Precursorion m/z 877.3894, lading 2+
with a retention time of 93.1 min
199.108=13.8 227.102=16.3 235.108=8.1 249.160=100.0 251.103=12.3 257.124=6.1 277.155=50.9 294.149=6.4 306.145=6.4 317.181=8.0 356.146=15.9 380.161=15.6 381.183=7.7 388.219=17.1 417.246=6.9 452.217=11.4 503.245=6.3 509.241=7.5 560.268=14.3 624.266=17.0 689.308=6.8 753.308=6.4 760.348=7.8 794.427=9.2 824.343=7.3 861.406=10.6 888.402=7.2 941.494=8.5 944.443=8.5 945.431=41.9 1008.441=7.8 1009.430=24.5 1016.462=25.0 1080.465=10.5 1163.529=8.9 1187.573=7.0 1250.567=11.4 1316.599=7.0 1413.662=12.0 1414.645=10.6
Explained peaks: 294.149 (y2), 381.183 (y3), 452.217 (y4), 624.266 (y6), 753.308 (y7), 824.343 (y8), 1009.430 (y11), 1080.465 (y12), 277.155 (b2), 317.181 (y3-64), 388.219 (y4-64), 503.245 (y5-64), 560.268 (y6-64), 689.308 (y7-64), 760.348 (y8-64), 888.402 (y10-64), 945.431 (y11-64), 1016.462 (y12-64), 1163.529 (y13-64), 509.241 (b4-18), 249.160 (a2), 235.108 (int(SF)), 251.103 (int(YS)), 257.124 (int(AGGA)), 306.145 (int(SFA))
Proposed peptide: YIYSFAGGAAEGDASM[Oxidation]K (99%)
Modified residues: oxidation on M16
Error: -1.3 ppm
Matched intensity: 73%
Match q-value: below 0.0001
Species: Chlorobaculum tepidum
Further peaks fit a co-eluting peptide: YLPEEIM[Oxidation]SNQDLER (2+), giving 417.246 (y3), 861.406 (y7), 1008.441 (y8), 1250.567 (y10)

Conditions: Sample: Chlorobaculum tepidum TLS. The sample: material: whole cell lysate; time: 40 hours post incubation. Protease: trypsin. Fragmentation | HCD.